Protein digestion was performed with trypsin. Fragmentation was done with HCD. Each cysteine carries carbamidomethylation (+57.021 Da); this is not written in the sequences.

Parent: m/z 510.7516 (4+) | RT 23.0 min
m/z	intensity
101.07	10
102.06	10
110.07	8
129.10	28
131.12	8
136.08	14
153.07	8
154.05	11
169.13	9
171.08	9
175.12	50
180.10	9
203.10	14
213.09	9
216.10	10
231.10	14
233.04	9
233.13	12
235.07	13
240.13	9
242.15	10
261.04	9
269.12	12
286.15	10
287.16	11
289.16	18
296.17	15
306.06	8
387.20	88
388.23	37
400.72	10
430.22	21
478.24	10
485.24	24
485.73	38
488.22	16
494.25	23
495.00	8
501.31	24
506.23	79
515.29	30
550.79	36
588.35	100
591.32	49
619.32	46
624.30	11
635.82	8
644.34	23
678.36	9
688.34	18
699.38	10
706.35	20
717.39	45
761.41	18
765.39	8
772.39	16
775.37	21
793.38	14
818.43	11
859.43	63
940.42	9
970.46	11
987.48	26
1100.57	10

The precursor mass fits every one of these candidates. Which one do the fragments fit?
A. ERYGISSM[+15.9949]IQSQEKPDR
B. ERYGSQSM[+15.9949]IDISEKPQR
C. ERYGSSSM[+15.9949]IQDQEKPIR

The peptide is ERYGISSM[+15.9949]IQSQEKPDR (A). Matched b and y ions: 18 for A, 3 for B and 3 for C.

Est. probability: 99%
Ions assigned:
* 101.07 = Q immonium
* 102.06 = a1
* 136.08 = Y immonium
* 175.12 = y1
* 213.09 = internal-PD
* 216.10 = internal-QS
* 235.07 = internal-SM[+15.9949]
* 242.15 = internal-IQ
* 269.12 = b2-NH3
* 286.15 = b2
* 387.20 = y3
* 430.22 = y7++
* 478.24 = a4
* 485.24 = y8-H2O++
* 485.73 = y8-NH3++
* 488.22 = b4-H2O
* 494.25 = y8++
* 506.23 = b4
* 515.29 = y4
* 550.79 = y9++
* 591.32 = a5
* 619.32 = b5
* 624.30 = y10++
* 644.34 = y5
* 678.36 = a6
* 688.34 = b6-H2O
* 706.35 = b6
* 765.39 = a7
* 772.39 = y6
* 775.37 = b7-H2O
* 793.38 = b7
* 859.43 = y7
* 940.42 = b8
* 970.46 = y8-NH3
* 987.48 = y8
* 1100.57 = y9